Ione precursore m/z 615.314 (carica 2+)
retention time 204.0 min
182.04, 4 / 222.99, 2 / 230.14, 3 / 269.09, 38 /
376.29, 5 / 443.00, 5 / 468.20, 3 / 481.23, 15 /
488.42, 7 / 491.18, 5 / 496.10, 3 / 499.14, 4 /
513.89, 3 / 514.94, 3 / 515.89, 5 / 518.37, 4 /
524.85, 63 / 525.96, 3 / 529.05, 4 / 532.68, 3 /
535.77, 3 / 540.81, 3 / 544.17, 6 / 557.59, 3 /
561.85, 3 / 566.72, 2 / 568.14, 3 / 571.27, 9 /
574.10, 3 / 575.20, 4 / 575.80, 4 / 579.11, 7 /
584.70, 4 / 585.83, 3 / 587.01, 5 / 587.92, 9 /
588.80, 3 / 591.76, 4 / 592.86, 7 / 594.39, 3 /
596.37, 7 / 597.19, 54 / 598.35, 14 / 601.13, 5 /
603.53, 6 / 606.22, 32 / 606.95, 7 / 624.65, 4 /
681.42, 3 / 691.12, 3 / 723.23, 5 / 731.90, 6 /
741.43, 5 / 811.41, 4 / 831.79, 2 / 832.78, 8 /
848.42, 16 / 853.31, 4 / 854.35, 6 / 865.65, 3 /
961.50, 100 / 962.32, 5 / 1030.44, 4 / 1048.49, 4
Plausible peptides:
1. [TMT6plex]-HHETRASY 0.70
Neutral mass: 1228.613 Da
Labelled peaks: 961.50 is b6, 524.85 is b7++, 597.19 is y5, 269.09 is y2, 606.22 is parent-H2O++, 481.23 is b6++, 598.35 is y5 isotope, 962.32 is b6 isotope, 1048.49 is b7, 1030.44 is b7-H2O, 182.04 is y1, 496.10 is y4

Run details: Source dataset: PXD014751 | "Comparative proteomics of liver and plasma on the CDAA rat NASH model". Sample from Rattus norvegicus. Sample conditions: strain: Han Wistar (RjHan:WI); time: 12 weeks on diet; diet: CDAA and CSAA animals mixed in one TMT plex. Enzyme: trypsin. The peptide ions were fragmented by CID; the mass spectrometer was Orbitrap Fusion Lumos. Fragment m/z values are accurate only to about 0.5.